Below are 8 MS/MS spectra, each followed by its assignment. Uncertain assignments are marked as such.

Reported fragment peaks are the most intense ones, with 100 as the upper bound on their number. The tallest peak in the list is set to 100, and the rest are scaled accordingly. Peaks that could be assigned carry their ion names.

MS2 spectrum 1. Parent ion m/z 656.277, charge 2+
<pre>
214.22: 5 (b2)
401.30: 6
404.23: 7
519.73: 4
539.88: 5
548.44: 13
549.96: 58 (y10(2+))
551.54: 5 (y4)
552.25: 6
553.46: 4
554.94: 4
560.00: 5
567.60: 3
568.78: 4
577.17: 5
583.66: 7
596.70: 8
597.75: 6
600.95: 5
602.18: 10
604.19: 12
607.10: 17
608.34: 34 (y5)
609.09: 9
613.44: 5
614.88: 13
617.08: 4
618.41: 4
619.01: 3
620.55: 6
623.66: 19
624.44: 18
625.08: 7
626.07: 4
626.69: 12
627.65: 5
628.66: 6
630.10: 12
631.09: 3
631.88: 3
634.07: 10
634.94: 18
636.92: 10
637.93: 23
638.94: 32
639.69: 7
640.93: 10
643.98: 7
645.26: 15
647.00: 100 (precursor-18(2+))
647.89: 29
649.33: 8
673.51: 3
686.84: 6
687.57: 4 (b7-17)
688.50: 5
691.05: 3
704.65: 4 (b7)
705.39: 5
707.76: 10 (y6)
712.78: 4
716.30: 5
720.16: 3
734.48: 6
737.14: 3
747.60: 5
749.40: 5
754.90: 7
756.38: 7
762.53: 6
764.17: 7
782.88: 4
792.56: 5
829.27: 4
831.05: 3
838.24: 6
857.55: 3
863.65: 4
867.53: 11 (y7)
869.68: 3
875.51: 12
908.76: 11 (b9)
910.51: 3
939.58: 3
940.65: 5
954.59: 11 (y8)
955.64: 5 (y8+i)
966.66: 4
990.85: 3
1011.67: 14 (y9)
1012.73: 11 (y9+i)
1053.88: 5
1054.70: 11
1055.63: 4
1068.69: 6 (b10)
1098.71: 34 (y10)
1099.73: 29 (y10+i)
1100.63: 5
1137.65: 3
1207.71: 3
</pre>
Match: NVSGSC(cam)VGM(ox)C(cam)PK (moderate)
Observed mass: 1310.539 Da

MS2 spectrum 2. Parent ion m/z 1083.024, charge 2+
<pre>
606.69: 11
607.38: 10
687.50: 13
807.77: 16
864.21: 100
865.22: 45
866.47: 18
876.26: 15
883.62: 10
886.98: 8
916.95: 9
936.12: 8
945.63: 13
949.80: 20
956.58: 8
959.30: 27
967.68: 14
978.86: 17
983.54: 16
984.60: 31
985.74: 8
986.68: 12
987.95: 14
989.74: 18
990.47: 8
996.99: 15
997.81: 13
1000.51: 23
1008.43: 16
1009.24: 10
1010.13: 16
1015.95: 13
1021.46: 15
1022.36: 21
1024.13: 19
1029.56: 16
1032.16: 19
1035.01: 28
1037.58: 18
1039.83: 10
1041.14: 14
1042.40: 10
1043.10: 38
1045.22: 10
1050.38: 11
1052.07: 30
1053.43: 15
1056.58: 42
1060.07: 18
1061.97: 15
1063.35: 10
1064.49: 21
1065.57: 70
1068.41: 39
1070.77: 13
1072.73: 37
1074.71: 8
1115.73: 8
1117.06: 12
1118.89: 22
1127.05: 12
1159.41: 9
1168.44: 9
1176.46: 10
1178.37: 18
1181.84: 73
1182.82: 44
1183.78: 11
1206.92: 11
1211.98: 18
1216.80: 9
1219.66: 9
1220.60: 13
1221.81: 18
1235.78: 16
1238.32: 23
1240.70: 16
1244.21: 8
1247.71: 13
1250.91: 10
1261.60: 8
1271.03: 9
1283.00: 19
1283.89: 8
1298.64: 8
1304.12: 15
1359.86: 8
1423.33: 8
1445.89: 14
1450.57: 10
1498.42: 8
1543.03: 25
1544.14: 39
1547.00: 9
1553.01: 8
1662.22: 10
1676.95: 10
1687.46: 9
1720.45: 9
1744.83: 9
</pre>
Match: unknown
Observed mass: 2164.033 Da

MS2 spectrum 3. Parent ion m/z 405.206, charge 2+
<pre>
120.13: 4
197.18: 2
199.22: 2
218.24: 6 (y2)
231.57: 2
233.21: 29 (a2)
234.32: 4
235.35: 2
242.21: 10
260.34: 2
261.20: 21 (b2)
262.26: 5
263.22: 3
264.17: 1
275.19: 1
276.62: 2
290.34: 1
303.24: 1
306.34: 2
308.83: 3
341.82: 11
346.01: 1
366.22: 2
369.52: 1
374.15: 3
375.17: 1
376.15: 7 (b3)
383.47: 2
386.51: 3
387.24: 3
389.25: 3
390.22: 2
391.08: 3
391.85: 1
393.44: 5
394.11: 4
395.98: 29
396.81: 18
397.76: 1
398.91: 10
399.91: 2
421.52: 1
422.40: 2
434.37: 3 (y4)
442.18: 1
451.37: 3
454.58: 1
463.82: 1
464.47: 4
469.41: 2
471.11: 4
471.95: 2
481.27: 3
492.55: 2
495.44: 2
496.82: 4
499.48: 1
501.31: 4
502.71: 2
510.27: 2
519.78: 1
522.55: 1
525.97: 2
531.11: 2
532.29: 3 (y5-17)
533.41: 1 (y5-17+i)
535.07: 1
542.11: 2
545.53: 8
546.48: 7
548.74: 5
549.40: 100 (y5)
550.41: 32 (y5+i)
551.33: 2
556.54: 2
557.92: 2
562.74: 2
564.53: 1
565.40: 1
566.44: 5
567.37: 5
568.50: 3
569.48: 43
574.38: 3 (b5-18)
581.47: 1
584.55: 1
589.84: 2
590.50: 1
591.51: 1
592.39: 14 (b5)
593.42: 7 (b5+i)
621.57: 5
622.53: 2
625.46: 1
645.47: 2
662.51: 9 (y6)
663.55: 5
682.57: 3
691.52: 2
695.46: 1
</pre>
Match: FLDTDAK (low)
Observed mass: 808.397 Da

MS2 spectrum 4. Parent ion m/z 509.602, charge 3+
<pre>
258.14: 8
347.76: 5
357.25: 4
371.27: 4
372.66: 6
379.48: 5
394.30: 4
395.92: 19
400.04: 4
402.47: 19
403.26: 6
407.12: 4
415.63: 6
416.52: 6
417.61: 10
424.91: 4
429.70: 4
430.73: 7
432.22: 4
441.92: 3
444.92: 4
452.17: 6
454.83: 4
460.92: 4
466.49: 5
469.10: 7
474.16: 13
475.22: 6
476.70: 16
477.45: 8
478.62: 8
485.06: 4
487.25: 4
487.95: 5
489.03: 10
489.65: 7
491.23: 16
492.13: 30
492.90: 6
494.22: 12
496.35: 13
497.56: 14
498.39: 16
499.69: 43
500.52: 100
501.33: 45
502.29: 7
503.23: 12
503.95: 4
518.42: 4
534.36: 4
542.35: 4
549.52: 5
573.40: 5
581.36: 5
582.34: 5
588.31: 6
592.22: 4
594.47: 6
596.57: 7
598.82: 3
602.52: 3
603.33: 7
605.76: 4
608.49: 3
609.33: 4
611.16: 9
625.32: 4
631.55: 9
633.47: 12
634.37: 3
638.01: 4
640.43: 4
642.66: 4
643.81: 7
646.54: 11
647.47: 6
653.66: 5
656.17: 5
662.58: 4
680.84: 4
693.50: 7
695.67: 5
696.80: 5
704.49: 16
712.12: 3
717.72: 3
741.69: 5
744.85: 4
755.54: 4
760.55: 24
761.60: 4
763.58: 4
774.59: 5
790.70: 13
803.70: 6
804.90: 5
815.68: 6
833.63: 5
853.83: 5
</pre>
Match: unidentified
Observed mass: 1525.784 Da

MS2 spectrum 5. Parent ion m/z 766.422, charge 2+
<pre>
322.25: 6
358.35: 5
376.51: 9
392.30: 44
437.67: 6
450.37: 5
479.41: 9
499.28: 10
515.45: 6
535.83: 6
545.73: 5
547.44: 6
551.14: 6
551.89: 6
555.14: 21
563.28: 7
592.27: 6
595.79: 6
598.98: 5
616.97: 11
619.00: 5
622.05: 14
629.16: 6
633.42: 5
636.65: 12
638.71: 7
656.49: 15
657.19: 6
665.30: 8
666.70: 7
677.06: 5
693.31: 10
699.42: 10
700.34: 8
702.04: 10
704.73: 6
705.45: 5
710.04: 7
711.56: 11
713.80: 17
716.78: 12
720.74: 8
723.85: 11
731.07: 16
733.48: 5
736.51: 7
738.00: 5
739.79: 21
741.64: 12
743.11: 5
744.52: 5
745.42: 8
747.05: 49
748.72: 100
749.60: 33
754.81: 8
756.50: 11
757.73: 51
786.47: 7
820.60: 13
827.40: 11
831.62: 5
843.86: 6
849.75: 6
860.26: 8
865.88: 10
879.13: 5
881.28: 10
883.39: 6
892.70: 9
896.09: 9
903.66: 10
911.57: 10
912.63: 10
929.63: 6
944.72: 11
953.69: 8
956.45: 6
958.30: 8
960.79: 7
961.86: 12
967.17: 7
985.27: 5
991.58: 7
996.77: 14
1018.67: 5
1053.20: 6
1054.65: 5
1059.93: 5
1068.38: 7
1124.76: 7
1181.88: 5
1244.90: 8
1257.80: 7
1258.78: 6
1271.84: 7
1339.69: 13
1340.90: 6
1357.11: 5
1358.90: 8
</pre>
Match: none found
Observed mass: 1530.829 Da

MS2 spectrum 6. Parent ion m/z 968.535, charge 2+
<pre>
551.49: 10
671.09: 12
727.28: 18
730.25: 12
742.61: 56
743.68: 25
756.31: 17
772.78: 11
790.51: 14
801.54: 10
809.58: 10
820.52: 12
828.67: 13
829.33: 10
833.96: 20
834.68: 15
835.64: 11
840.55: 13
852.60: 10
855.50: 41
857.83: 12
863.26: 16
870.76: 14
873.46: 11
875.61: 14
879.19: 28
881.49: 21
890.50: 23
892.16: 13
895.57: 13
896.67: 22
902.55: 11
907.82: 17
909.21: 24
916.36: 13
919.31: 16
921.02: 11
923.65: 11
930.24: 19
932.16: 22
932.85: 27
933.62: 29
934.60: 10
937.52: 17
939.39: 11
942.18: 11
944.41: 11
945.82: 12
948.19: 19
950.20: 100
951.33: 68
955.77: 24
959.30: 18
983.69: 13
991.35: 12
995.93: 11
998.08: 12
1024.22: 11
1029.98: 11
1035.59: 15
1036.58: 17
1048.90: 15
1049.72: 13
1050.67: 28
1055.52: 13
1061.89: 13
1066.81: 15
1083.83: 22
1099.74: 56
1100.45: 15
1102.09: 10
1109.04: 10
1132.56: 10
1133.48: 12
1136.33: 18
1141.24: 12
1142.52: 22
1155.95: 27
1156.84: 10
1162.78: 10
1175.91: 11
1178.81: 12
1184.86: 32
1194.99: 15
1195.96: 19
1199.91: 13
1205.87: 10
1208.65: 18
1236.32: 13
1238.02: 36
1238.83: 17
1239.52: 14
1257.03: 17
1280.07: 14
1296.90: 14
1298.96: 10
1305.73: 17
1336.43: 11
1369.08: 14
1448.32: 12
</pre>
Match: no confident match
Observed mass: 1935.055 Da

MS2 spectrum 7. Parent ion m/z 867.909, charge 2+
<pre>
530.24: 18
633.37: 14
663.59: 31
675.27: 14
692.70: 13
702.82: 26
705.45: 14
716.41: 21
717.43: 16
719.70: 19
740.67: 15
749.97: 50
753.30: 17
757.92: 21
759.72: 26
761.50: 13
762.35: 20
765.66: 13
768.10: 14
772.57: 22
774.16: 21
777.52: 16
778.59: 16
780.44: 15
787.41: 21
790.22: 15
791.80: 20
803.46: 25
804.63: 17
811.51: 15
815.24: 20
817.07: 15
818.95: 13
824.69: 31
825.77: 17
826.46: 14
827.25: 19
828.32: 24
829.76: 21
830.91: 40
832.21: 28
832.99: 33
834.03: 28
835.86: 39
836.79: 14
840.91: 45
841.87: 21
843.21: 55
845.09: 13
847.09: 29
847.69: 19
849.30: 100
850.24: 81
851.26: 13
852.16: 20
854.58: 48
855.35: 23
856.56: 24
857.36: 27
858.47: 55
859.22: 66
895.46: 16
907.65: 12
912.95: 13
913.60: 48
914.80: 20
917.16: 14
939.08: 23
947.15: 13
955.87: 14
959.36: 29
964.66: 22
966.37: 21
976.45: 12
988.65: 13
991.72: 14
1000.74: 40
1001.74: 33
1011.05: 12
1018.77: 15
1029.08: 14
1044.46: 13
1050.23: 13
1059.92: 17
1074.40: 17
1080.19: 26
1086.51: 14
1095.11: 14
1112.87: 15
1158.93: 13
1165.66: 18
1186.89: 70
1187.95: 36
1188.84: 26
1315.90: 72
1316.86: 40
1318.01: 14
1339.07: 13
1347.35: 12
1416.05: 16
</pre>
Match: no peptide assigned
Observed mass: 1733.803 Da

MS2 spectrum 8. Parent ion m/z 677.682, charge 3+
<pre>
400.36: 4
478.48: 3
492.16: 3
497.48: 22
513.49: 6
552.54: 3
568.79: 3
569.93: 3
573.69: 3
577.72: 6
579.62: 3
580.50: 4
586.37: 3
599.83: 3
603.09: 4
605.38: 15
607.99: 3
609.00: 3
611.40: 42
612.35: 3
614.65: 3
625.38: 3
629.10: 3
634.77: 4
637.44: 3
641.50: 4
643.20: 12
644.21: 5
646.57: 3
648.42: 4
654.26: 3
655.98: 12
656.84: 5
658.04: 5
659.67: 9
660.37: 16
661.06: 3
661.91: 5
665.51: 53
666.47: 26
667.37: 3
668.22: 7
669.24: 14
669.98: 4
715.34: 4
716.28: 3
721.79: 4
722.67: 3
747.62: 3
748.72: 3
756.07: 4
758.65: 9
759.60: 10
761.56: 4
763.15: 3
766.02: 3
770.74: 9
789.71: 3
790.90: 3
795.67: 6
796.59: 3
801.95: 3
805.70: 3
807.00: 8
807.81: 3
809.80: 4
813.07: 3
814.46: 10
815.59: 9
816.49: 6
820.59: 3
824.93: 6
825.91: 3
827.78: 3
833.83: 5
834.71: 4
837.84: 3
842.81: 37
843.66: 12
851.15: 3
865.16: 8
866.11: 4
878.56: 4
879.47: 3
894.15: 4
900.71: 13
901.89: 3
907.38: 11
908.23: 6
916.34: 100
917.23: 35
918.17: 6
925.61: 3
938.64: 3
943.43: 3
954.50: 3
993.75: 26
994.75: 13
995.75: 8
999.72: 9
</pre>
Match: unknown
Observed mass: 2030.024 Da

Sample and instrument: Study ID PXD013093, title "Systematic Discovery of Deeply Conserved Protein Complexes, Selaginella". Sample species: Selaginella moellendorffii. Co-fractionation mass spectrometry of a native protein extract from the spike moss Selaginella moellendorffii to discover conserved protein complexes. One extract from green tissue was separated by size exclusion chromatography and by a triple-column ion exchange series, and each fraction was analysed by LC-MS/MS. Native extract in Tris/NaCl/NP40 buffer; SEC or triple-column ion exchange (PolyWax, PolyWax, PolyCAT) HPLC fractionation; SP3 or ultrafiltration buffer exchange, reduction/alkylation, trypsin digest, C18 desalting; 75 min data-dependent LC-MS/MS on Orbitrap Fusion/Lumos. Digestion protease: trypsin. Spectra from Orbitrap Fusion Lumos. Fragment masses are of low resolution, good to about 0.5 m/z.